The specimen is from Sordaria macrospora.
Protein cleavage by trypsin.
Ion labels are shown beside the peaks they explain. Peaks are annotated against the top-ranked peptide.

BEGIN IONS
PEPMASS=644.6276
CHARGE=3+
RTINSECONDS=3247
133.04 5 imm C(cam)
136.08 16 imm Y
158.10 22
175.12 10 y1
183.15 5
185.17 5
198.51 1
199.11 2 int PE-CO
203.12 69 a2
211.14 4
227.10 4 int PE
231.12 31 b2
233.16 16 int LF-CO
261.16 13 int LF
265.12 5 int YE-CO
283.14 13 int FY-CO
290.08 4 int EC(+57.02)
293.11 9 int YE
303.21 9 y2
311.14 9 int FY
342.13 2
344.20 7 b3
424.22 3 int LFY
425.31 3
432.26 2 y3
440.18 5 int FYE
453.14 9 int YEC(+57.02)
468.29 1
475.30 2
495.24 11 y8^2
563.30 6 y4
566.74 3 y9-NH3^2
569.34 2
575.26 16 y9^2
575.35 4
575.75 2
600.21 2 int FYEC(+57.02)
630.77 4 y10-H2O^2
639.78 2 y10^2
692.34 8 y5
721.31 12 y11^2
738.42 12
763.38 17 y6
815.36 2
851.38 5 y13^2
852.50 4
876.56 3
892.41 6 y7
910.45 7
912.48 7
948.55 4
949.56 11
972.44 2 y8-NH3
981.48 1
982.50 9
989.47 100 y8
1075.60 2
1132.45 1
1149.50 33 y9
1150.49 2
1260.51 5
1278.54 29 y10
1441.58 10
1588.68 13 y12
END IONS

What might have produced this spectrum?
MVLFYEC(+57.02)PEAEMEKR (prob. 0.99)
Probably mixed in: TTRPLPEDAPLYTSIVR, charge 3, m/z 643.69; its peaks: b5 569.34, y5 575.35, y6 738.42, y8 948.55